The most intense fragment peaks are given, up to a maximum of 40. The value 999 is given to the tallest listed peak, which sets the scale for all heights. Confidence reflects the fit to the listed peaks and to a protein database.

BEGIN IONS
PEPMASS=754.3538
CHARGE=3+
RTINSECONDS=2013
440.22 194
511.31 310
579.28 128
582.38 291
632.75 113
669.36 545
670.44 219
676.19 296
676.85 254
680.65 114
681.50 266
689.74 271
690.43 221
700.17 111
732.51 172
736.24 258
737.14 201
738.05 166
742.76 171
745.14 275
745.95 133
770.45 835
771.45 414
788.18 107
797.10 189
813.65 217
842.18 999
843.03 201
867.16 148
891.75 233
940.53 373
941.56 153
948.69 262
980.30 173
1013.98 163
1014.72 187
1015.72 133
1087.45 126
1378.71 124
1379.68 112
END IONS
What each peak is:
mz,ion
440.22,y4+
511.31,y5+ +A
582.38,y6+ +A
669.36,y7+ +S
770.45,y8+ +T
940.53,y10+ +GI
745.14,y15++
813.65,y16++ +H
842.18,y17++ +G
891.75,y18++ +V
948.69,y19++ +N
632.75,y19+++
1013.98,y20++ +M
700.17,y21+++ +A
579.28,b5+
1087.45,b10+
1378.71,b13+ +YAG
689.74,b13++
797.10,b15++ +IT
980.30,b19++
867.16,b17-H2O++
670.44,y7+ isotope
771.45,y8+ isotope
941.56,y10+ isotope
1379.68,b13+ isotope
Proposed sequence: YAMNVGHQGEYAGITSAAHAGR
Est. probability: 0.99
PTMs: none
Precursor error: -2.1 ppm
Bond coverage: 16 of 21
Precursor neutral mass: 2260.040 Da

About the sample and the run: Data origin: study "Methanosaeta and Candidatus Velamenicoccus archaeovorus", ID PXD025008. Recorded for this sample: run type: fraction series; organism: Methanosaeta and Candidatus Velamenicoccus archaeovorus (enrichment culture); material: cells; medium: methanogenic medium with limonene as carbon source; fraction: gel slice 10. The peptides result from digestion with trypsin. MS instrument: LTQ Orbitrap Velos | fragmentation: CID. Fragment m/z values are accurate only to about 0.5.